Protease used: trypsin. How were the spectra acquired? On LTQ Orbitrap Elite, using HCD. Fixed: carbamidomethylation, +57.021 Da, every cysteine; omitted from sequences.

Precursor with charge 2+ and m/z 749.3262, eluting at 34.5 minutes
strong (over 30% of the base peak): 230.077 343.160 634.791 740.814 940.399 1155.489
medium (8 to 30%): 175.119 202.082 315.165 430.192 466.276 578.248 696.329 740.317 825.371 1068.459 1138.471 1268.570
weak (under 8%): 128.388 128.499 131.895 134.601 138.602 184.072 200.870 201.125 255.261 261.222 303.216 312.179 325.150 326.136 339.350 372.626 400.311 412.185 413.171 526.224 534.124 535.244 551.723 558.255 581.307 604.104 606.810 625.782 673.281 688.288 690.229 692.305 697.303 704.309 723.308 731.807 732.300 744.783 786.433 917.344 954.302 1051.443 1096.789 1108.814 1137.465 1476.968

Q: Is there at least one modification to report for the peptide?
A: No modifications to list.

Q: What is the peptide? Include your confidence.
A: NDISQDEDDYKR, probability 99%

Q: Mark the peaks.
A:
- y1, 175.119
- y2, 303.216
- y3, 466.276
- y4, 581.307
- y5, 696.329
- y6, 825.371
- y7, 940.399
- y8, 1068.459
- y9, 1155.489
- y9 2+, 578.248
- y10, 1268.570
- y10 2+, 634.791
- y11 2+, 692.305
- b2, 230.077
- b3, 343.160
- b4, 430.192
- b5, 558.255
- b6, 673.281
- b8, 917.344
- y8-NH3 2+, 526.224
- y9-NH3, 1138.471
- y10-H2O 2+, 625.782
- b3-H2O, 325.150
- b3-NH3, 326.136
- b4-H2O, 412.185
- a2, 202.082
- a3, 315.165
- precursor-H2O 2+, 740.317
- precursor-NH3 2+, 740.814
- int. IS, 201.125

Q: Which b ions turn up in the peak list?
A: b2, b3, b4, b5, b6 and b8.

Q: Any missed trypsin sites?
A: Yes, 1: after K11.

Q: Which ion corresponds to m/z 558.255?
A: m/z 558.255 represents b5, namely the first 5 residues (NDISQ), charge 1+.